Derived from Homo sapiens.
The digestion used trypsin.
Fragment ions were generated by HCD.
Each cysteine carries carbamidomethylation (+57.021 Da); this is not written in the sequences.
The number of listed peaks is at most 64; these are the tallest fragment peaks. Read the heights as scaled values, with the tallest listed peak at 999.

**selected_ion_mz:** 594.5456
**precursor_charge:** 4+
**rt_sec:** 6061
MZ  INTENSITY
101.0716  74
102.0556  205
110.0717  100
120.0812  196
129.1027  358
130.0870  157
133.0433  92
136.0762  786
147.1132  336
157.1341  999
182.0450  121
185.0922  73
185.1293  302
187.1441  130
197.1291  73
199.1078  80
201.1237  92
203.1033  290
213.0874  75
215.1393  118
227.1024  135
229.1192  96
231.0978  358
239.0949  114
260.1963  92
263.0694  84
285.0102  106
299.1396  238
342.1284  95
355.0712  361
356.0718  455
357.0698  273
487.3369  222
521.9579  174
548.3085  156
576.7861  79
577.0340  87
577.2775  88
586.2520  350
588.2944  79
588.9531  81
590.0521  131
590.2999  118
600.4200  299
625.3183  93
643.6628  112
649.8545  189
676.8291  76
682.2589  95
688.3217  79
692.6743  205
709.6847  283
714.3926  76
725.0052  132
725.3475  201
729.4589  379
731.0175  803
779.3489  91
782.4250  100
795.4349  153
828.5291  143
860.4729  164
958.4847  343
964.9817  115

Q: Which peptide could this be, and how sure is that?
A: ALDM[+15.9949]SYDHKPEDEVELARIK
Certainty: 99%

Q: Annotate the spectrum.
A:
147.1132 → y(1) +K
260.1963 → y(2) +I
487.3369 → y(4) +AR
600.4200 → y(5) +L
729.4589 → y(6) +E
828.5291 → y(7) +V
649.8545 → y(11)^2+
782.4250 → y(13)^2+ +HK
521.9579 → y(13)^3+
964.9817 → y(16)^2+ +SYD
643.6628 → y(16)^3+
692.6743 → y(17)^3+ +M[+15.9949]
731.0175 → y(18)^3+ +D
576.7861 → y(19)^4+ +L
185.1293 → b(2) +AL
129.1027 → y(1)-18
130.0870 → y(1)-17
157.1341 → a(2)
590.0521 → parent-18^4+
199.1078 → int(PE-28)
201.1237 → int(LD-28)
227.1024 → int(PE)
229.1192 → int(LD)
263.0694 → int(DM[+15.9949])
342.1284 → int(PED)
102.0556 → E immonium
110.0717 → H immonium
136.0762 → Y immonium
577.0340 → y(19)^4+ M+1
590.2999 → parent-18^4+ M+1